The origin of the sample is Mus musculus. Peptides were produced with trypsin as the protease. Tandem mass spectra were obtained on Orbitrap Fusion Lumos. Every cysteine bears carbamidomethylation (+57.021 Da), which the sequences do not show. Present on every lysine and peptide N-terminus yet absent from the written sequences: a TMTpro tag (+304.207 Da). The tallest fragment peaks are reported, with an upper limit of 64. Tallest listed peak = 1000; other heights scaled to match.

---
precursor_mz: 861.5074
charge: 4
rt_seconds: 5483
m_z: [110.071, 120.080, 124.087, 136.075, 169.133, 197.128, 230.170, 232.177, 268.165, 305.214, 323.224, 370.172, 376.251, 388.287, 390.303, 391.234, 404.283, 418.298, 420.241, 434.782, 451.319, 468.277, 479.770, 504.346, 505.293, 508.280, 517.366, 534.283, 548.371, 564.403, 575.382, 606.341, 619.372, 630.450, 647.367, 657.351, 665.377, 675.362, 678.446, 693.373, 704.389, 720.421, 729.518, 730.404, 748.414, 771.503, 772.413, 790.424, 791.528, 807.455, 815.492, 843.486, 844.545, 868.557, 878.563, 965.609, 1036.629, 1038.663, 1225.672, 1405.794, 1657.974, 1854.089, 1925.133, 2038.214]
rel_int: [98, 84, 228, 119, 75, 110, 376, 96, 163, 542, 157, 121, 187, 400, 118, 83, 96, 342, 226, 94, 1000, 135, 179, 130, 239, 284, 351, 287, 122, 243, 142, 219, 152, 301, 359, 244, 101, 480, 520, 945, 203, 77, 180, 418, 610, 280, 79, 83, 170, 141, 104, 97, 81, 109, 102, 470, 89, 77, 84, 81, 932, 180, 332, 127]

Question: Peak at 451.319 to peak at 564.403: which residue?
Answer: The residue mass of leucine or isoleucine (L/I) is 113.084, which matches the gap of 113.084.

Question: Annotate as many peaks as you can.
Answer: y1 (451.319), b4 (693.373), b11 (1657.974), tag ion (305.214), y3 (678.446), b4-H2O (675.362), b14 (1925.133), internal-PVAAK (771.503), y2 (564.403), b2 (505.293), b3 (606.341), b1 (376.251), b13 (1854.089), y4 (791.528), internal-PVA (268.165), internal-AAK (575.382), b15 (2038.214), internal-PGSQ (370.172), internal-PPVAAK (868.557), y5 (878.563), a4 (665.377), y7 (1036.629), b10 (1225.672), internal-PPPV (391.234), b5 (790.424), y11 (1405.794), b5-H2O (772.413)

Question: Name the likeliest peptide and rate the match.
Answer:
- AETSPPPVAAKPVALPGSQGTSLNLK [99%]

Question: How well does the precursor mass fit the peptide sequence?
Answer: From the calculated m/z, 861.5077, an error of -0.3 ppm follows.

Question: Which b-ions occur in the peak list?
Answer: b1, b2, b3, b4, b5, b10, b11, b13, b14 and b15.

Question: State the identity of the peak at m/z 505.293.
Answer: Peak at m/z 505.293, assigned b2: the first 2 residues (AE), charge 1+.

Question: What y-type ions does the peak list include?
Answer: y1, y2, y3, y4, y5, y7 and y11.